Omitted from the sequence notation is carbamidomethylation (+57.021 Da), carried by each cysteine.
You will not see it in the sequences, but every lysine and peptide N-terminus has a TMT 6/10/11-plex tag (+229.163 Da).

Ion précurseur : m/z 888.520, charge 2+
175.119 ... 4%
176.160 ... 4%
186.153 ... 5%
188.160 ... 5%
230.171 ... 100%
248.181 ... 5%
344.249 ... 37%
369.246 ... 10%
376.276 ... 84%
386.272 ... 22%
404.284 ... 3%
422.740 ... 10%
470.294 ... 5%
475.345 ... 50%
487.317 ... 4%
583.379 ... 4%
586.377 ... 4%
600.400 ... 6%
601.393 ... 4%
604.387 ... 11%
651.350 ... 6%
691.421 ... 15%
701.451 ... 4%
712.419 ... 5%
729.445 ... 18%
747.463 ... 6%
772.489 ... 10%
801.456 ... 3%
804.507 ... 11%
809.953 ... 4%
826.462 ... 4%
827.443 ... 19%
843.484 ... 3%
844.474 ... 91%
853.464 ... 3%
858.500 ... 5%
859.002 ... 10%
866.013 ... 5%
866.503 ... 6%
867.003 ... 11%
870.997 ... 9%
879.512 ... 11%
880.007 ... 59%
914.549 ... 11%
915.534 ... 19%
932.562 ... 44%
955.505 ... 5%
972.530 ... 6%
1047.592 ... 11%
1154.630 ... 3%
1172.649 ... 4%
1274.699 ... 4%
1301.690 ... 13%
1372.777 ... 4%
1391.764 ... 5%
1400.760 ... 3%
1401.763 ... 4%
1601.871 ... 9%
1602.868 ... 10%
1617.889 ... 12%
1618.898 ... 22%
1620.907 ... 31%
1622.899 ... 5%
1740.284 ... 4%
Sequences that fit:
1. RTLEDQLSEVK - 99%
Matched intensity: 72%
Bonds covered: 10 of 10
Source protein: Myosin-4 (Myh4, Q5SX39)
Position in protein: 1254-1264
Organism: Mus musculus
Cleavage: one end was not made by the enzyme
Order taken from the database: none
What each peak is:
376.276,y1
475.345,y2
604.387,y3
691.421,y4
804.507,y5
932.562,y6
1047.592,y7
386.272,b1
487.317,b2
600.400,b3
729.445,b4
844.474,b5
422.740,b5++
972.530,b6
1172.649,b8
1301.690,b9
651.350,b9++
1400.760,b10
586.377,y3-H2O
914.549,y6-H2O
915.534,y6-NH3
470.294,b2-NH3
583.379,b3-NH3
712.419,b4-NH3
826.462,b5-H2O
827.443,b5-NH3
955.505,b6-NH3
1154.630,b8-H2O
701.451,a4
879.512,precursor-H2O++
880.007,precursor-NH3++
230.171,intact tag
1401.763,b10 isotope

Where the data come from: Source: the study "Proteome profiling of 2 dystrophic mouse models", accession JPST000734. The specimen is from Mus musculus. The sample: strain: C57BL/6 background; material: tibialis anterior muscle; health: mixed: healthy and Duchenne muscular dystrophy models; time: 80 weeks of age; multiplexed genotypes: wild type, mdx, mdx52 (3 mice each); fraction: IEF fraction 61. Proteins were proteolysed with trypsin. MS/MS on Q Exactive, fragmentation by HCD.